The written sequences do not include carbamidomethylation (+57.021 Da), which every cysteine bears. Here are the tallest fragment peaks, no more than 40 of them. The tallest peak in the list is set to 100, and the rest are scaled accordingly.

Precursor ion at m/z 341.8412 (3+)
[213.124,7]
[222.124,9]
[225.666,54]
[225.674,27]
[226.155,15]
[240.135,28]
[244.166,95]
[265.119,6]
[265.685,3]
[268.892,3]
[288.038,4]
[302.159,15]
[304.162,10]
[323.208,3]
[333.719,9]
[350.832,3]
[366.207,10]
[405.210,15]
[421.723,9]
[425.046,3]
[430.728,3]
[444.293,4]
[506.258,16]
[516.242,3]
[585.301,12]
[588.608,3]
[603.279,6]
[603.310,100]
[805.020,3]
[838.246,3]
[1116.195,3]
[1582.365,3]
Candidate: YEKPTTER, 0.99
Mods: none
Formula: C44H70N12O16
Mass error: -1.5 ppm
Explained intensity: 43%
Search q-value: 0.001
Cleavage: one end was not made by the enzyme
Matched peaks:
304.162 y2
405.210 y3
506.258 y4
603.310 y5
302.159 y5^2+
366.207 y6^2+
430.728 y7^2+
585.301 y5-18
421.723 y7-18^2+
265.119 a2
226.155 internal KP

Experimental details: Digestion enzyme: trypsin. Instrument = Orbitrap Exploris 480; fragmentation = HCD.